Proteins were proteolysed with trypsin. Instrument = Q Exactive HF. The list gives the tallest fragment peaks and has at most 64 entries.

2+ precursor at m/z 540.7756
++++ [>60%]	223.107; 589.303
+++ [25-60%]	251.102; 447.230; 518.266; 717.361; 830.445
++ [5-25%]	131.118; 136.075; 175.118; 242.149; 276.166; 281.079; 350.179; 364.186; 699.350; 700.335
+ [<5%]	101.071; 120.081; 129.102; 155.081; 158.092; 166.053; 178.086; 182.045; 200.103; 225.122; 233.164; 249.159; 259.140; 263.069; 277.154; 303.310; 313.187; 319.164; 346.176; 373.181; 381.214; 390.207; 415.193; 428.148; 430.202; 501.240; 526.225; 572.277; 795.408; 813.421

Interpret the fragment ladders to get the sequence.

The precursor's neutral mass is 1079.537 Da, given m/z 540.7756 and charge 2+.

The y ladder begins at 19.018 (water plus a proton) and is read from the C-terminus:
y1 175.118: +156.100 = R
y2 276.166: +101.048 = T
y3 390.207: +114.041 = N
y4 447.230: +57.023 = G
y5 518.266: +71.036 = A
y6 589.303: +71.037 = A
y7 717.361: +128.058 = Q
y8 830.445: +113.084 = L/I
Interval from the last y ion to the full peptide (MH+): 250.10 = maybe S + Y; order not shown

b ladder from the N-terminus, baseline proton = 1.007:
b2 251.102: +250.095 = maybe S + Y; order not shown
b3 364.186: +113.084 = L/I

What the steps support is {250.095}LQAAGNTR; they leave the rest open. L is written for L/I.

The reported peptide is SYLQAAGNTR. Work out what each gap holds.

Gap 250.095 -> SY (250.095)
Whole peptide: calculated 1079.536 Da, measured 1079.537.

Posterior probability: 0.99
Peak identities:
101.071 → immonium Q
136.075 → immonium Y
158.092 → y1-NH3
175.118 → y1
200.103 → internal QA
223.107 → a2
242.149 → internal LQ
249.159 → internal YL-CO
251.102 → b2
259.140 → y2-NH3
276.166 → y2
277.154 → internal YL
313.187 → internal LQA
346.176 → b3-H2O
350.179 → y7-H2O++
364.186 → b3
373.181 → y3-NH3
390.207 → y3
430.202 → y4-NH3
447.230 → y4
501.240 → y5-NH3
518.266 → y5
572.277 → y6-NH3
589.303 → y6
699.350 → y7-H2O
700.335 → y7-NH3
717.361 → y7
813.421 → y8-NH3
830.445 → y8